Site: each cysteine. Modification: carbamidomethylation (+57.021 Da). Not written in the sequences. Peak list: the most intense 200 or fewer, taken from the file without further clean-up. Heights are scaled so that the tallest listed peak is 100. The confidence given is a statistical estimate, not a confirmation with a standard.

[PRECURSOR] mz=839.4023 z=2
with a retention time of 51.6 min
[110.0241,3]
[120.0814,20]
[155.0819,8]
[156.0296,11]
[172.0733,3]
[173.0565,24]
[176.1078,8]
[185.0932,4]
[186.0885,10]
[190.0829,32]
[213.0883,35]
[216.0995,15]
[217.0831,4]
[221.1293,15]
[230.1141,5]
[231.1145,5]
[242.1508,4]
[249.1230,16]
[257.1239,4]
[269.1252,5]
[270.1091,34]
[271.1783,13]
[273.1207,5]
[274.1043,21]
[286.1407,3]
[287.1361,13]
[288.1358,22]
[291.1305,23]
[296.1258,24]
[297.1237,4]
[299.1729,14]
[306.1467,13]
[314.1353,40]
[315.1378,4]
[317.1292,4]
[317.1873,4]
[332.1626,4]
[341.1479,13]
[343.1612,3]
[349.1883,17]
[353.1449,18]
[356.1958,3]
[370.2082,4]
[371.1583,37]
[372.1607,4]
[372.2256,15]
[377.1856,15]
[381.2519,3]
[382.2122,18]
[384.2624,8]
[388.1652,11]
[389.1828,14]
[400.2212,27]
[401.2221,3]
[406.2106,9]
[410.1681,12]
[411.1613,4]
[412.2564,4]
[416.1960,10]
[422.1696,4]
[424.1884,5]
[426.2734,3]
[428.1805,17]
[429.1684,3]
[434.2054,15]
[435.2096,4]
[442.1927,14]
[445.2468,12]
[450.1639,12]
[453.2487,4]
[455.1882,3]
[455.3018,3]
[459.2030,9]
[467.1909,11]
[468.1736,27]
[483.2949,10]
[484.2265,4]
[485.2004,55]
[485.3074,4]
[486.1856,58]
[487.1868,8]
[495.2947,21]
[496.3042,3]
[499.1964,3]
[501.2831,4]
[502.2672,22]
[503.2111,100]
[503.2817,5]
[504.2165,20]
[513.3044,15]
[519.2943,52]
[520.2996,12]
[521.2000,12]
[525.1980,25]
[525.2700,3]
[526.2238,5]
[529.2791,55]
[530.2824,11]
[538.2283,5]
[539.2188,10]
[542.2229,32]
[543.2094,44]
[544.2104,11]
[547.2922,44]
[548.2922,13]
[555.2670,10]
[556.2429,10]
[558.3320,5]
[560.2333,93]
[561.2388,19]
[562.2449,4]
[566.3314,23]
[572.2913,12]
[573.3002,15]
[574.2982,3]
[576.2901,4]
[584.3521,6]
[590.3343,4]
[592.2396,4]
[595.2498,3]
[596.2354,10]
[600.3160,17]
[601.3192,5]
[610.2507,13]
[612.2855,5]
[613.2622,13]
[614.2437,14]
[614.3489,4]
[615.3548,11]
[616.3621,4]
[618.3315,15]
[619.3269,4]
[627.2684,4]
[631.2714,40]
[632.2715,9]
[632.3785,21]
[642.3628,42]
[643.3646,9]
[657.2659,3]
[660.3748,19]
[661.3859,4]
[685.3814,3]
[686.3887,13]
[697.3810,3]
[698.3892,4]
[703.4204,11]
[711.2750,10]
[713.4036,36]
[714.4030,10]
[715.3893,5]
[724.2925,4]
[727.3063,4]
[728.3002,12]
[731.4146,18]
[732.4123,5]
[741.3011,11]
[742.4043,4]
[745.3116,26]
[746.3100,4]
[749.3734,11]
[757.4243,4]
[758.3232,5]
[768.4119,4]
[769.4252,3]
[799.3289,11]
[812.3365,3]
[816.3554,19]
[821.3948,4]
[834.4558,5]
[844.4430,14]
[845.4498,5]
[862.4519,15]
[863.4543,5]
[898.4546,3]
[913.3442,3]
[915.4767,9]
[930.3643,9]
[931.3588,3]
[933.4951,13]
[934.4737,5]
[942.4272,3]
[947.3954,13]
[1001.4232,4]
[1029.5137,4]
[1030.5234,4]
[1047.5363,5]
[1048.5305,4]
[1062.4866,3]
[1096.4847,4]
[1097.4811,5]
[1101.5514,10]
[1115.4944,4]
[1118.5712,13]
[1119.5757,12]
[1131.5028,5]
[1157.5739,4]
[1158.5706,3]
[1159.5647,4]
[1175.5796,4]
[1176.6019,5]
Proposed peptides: {"FTGAGILAMANAGPDTNG": "very strong"}
Mods: none
Calculated monoisotopic mass: 1676.7828 Da
Organism: Homo sapiens
Neutral mass: 1676.790 Da
Order not shown by the fragments: F1-T2, P14-D15, N17-G18
Peaks accounted for: imm(F) (120.0814) | internal GP (155.0819) | y(2)-H2O (172.0733) | y(2)-NH3 (173.0565) | internal PD-CO (185.0932) | internal AN (186.0885) | y(2) (190.0829) | internal PD (213.0883) | internal TN (216.0995) | internal DT (217.0831) | a(2) (221.1293) | internal TGA (230.1141) | b(2)-H2O (231.1145) | internal AGI (242.1508) | b(2) (249.1230) | internal ANA (257.1239) | internal GPD (270.1091) | y(3)-H2O (273.1207) | y(3)-NH3 (274.1043) | internal TGAG (287.1361) | b(3)-H2O (288.1358) | y(3) (291.1305) | internal PDT-H2O (296.1258) | internal GAGI (299.1729) | b(3) (306.1467) | internal PDT (314.1353) | internal PDT 13C (315.1378) | internal MAN (317.1292) | internal AGPD (341.1479) | a(4) (349.1883) | internal GPDT (371.1583) | internal GPDT 13C (372.1607) | b(4) (377.1856) | internal AMAN (388.1652) | a(5) (406.2106) | b(5)-H2O (416.1960) | internal PDTN (428.1805) | b(5) (434.2054) | b(5) 13C (435.2096) | y(5)-H2O (485.2004) | y(5)-NH3 (486.1856) | y(5)-NH3 13C (487.1868) | y(5) (503.2111) | y(5) 13C (504.2165) | a(6) (519.2943) | a(6) 13C (520.2996) | b(6)-H2O (529.2791) | b(6)-H2O 13C (530.2824) | y(6)-H2O (542.2229) | y(6)-NH3 (543.2094) | y(6)-NH3 13C (544.2104) | b(6) (547.2922) | b(6) 13C (548.2922) | y(6) (560.2333) | y(6) 13C (561.2388) | y(6) 13C2 (562.2449) | y(7)-H2O (613.2622) | y(7)-NH3 (614.2437) | y(7) (631.2714) | y(7) 13C (632.2715) | a(7) (632.3785) | b(7)-H2O (642.3628) | b(7)-H2O 13C (643.3646) | b(7) (660.3748) | a(8) (703.4204) | b(8)-H2O (713.4036) | b(8)-H2O 13C (714.4030) | y(8)-H2O (727.3063) | b(8) (731.4146) | b(8) 13C (732.4123) | y(8) (745.3116) | y(8) 13C (746.3100) | y(9)-NH3 (799.3289) | y(9) (816.3554) | a(9) (834.4558) | b(9)-H2O (844.4430) | b(9)-H2O 13C (845.4498) | b(9) (862.4519) | b(9) 13C (863.4543) | b(10)-H2O (915.4767) | y(10)-NH3 (930.3643) | b(10) (933.4951) | y(10) (947.3954) | b(11)-H2O (1029.5137) | b(11)-H2O 13C (1030.5234) | b(11) (1047.5363) | b(11) 13C (1048.5305) | b(12)-NH3 (1101.5514) | b(12) (1118.5712) | b(12) 13C (1119.5757) | y(12) (1131.5028) | b(13)-H2O (1157.5739) | b(13)-H2O 13C (1158.5706) | b(13)-H2O 13C2 (1159.5647) | b(13) (1175.5796)

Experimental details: The origin of the sample is Homo sapiens. Precursor fragmentation: HCD.